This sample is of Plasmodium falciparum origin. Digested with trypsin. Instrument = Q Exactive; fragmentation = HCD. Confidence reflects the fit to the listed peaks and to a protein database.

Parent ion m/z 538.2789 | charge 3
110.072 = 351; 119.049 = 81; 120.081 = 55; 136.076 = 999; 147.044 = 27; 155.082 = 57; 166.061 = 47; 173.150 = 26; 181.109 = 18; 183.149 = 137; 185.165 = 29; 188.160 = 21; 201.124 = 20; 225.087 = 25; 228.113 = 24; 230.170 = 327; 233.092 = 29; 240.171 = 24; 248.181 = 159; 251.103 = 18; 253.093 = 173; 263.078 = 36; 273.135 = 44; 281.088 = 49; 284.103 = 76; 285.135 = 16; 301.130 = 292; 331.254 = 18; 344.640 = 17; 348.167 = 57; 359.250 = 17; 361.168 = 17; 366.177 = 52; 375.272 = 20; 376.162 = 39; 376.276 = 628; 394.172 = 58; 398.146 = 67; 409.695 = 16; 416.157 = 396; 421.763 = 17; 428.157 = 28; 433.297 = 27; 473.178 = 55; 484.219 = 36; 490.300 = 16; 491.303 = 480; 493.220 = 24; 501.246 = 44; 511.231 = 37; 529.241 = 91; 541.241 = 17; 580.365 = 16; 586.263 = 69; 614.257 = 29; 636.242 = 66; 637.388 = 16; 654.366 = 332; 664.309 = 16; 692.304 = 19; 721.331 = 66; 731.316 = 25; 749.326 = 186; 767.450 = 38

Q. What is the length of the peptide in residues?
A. The peptide is 11 residues long.

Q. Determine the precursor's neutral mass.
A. A neutral mass of 1611.815 Da follows from (m/z − 1.00728) × 3.

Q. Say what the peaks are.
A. H immonium at 110.072, Y immonium at 136.076, int(GP) at 155.082, intact tag at 230.170, int(HD) at 253.093, a(2)+ at 273.135, b(2)+ at 301.130, y(1)-NH3+ at 359.250, int(HDL) at 366.177, y(1)+ at 376.276, b(3)-H2O+ at 398.146, b(3)+ at 416.157, y(2)+ at 491.303, a(4)+ at 501.246, b(4)-H2O+ at 511.231, b(4)+ at 529.241, y(3)+ at 654.366, a(5)+ at 664.309, b(5)+ at 692.304, a(6)+ at 721.331, b(6)-H2O+ at 731.316, b(6)+ at 749.326, y(4)+ at 767.450

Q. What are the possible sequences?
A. YHDLYGPIYDK(+229.16), very high

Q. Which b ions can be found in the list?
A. b2, b3, b4, b5 and b6.

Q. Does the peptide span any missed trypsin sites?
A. None were missed.

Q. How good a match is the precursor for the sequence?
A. The theoretical m/z is 538.2785, which gives an error of +0.8 ppm.